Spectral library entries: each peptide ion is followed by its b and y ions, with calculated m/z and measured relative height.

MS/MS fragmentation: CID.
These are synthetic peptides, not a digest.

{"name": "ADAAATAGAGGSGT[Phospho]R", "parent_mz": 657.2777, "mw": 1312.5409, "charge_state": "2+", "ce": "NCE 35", "peak_mz": [258.108, 329.146, 343.137, 356.133, 400.183, 413.154, 457.690, 493.209, 500.186, 501.230, 528.727, 557.208, 564.246, 572.267, 614.229, 621.759, 629.289, 685.266, 700.326, 742.288, 757.348, 813.325, 814.369, 901.401, 914.373, 958.422, 985.410, 1056.447, 1139.437], "height": [11, 10, 3, 3, 22, 7, 4, 5, 13, 22, 12, 33, 18, 44, 74, 25, 23, 24, 30, 100, 19, 49, 27, 6, 42, 1, 16, 3, 1], "annotation": ["b3", "b4", "y7 2+", "y2", "b5", "y3", "y10 2+", "y11 2+", "y4", "b6", "y12 2+", "y5", "y13 2+", "b7", "y6", "y14 2+", "b8", "y7", "b9", "y8", "b10", "y9", "b11", "b12", "y10", "b13", "y11", "y12", "b14"]}

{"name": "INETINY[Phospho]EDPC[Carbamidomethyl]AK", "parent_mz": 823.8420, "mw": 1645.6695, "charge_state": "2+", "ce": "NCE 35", "peak_mz": [357.177, 378.181, 458.225, 475.233, 538.691, 571.309, 590.260, 595.233, 645.757, 685.352, 710.279, 719.303, 767.300, 928.381, 962.333, 1057.424, 1076.375, 1172.451, 1189.459, 1269.504, 1290.507, 1419.550, 1429.534, 1500.571], "height": [9, 3, 11, 82, 4, 14, 18, 3, 2, 5, 14, 22, 10, 11, 25, 11, 100, 59, 38, 1, 31, 5, 2, 6], "annotation": ["b3", "y3", "b4", "y4", "y8 2+", "b5", "y5", "y9 2+", "y10 2+", "b6", "y11 2+", "y6", "y12 2+", "b7", "y7", "b8", "y8", "b9", "y9", "b10", "y10", "y11", "b11", "b12"]}

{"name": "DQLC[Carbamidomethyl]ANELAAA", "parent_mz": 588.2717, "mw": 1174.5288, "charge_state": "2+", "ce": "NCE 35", "peak_mz": [232.129, 244.093, 345.213, 357.177, 474.256, 517.208, 659.336, 702.288, 819.367, 831.330, 932.451, 944.414, 1015.451], "height": [10, 15, 20, 25, 40, 40, 35, 40, 30, 40, 10, 35, 100], "annotation": ["y3", "b2", "y4", "b3", "y5", "b4", "y7", "b6", "y8", "b7", "y9", "b8", "b9"]}

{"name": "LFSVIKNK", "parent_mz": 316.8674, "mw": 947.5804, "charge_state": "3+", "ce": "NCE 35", "peak_mz": [147.113, 261.160, 301.205, 344.721, 389.251, 418.255, 447.260, 502.335, 560.344], "height": [1, 6, 1, 44, 2, 100, 3, 3, 1], "annotation": ["y1", "b2", "y5 2+", "y6 2+", "y3", "y7 2+", "b4", "y4", "b5"]}

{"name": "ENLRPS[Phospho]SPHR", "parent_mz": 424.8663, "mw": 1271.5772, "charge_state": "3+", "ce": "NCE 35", "peak_mz": [205.119, 380.661, 409.231, 458.711, 515.253, 572.275], "height": [3, 100, 2, 4, 3, 1], "annotation": ["y3 2+", "y6 2+", "y3", "y7 2+", "y8 2+", "y9 2+"]}

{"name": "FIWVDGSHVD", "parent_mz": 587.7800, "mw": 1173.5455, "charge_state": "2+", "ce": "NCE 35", "peak_mz": [233.113, 261.160, 315.130, 370.172, 447.239, 457.204, 471.727, 514.226, 521.261, 546.307, 629.253, 661.334, 718.356, 728.321, 805.388, 914.400, 942.447, 1041.515], "height": [27, 19, 2, 2, 19, 25, 9, 8, 17, 14, 32, 4, 3, 23, 4, 100, 7, 3], "annotation": ["y2", "b2", "y6 2+", "y3", "b3", "y4", "b8 2+", "y5", "b9 2+", "b4", "y6", "b5", "b6", "y7", "b7", "y8", "b8", "b9"]}

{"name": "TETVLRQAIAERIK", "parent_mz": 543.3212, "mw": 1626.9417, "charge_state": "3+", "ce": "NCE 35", "peak_mz": [231.098, 308.692, 332.145, 350.703, 365.235, 400.753, 414.732, 416.298, 450.251, 464.782, 506.793, 599.375, 616.378, 648.909, 684.883, 699.433, 700.399, 729.462, 741.425, 763.954, 800.499, 899.495, 928.557, 1012.579], "height": [12, 2, 3, 1, 4, 2, 4, 4, 8, 2, 2, 30, 34, 13, 4, 93, 100, 12, 9, 6, 3, 8, 1, 1], "annotation": ["b2", "y5 2+", "b3", "b6 2+", "y6 2+", "y7 2+", "b7 2+", "y3", "b8 2+", "y8 2+", "b9 2+", "y10 2+", "y5", "y11 2+", "b12 2+", "y12 2+", "b6", "y6", "b13 2+", "y13 2+", "y7", "b8", "y8", "b9"]}

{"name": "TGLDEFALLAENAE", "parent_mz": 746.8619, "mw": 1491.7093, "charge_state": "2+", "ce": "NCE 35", "peak_mz": [333.140, 387.187, 462.183, 516.230, 533.220, 646.304, 663.298, 734.336, 759.388, 830.425, 847.420, 960.504, 977.494, 1031.541, 1160.583, 1274.626, 1345.663], "height": [6, 2, 12, 12, 73, 69, 10, 11, 13, 16, 68, 100, 6, 31, 8, 4, 10], "annotation": ["y3", "b4", "y4", "b5", "y5", "y6", "b6", "b7", "y7", "y8", "b8", "b9", "y9", "b10", "b11", "b12", "b13"]}